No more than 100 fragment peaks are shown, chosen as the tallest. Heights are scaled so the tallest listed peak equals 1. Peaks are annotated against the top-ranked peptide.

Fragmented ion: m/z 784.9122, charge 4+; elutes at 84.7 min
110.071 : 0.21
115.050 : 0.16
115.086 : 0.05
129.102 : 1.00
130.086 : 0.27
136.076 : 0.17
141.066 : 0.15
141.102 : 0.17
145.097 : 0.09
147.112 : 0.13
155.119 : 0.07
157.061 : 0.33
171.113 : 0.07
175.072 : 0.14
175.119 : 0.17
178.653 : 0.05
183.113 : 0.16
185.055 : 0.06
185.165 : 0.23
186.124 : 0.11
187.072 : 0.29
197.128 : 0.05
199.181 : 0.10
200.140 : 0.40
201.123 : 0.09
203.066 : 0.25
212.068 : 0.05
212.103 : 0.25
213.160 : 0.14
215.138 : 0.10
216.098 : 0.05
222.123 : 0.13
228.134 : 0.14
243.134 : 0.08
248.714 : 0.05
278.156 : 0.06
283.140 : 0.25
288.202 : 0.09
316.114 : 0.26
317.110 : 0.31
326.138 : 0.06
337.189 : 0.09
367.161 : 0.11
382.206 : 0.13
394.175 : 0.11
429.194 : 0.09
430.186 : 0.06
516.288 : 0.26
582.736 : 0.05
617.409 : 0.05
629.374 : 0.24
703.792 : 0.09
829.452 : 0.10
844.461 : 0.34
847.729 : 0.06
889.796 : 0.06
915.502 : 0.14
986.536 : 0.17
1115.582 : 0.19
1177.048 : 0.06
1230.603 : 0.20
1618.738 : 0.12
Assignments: {"y1 +R": 175.119, "y2 +L": 288.202, "y4 +NN": 516.288, "y5 +I": 629.374, "y7 +SQ": 844.461, "y8 +A": 915.502, "y9 +A": 986.536, "y10 +E": 1115.582, "y11 +D": 1230.603, "b2 +SD": 203.066, "b3 +N": 317.110, "b4 +I": 430.186, "b2-18": 185.055, "a2": 175.072, "int. PNA": 283.140, "int. GEE": 316.114, "int. PNAV": 382.206, "int. IGEE": 429.194}
Putative IDs:
- SDNIGEEILGKQPNAVLKDEAASQINNLR (90%)
Chemical formula: C132H222N40O48
Monoisotopic mass: 3135.6160 Da
Intensity explained: 35%
Protein: YtoQ family protein (BG04_4588, A0A0B6ALD4)
Residues: 42-70
Order not fixed by the main ion series: S1-D2, G5-K18, S23-Q24

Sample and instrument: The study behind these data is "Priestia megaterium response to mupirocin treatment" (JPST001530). Sample source (organism): Priestia megaterium NBRC 15308 = ATCC 14581. Sample details: strain: NBRC 15308 (ATCC 14581). Proteolysis was carried out with trypsin. MS instrument: Q Exactive.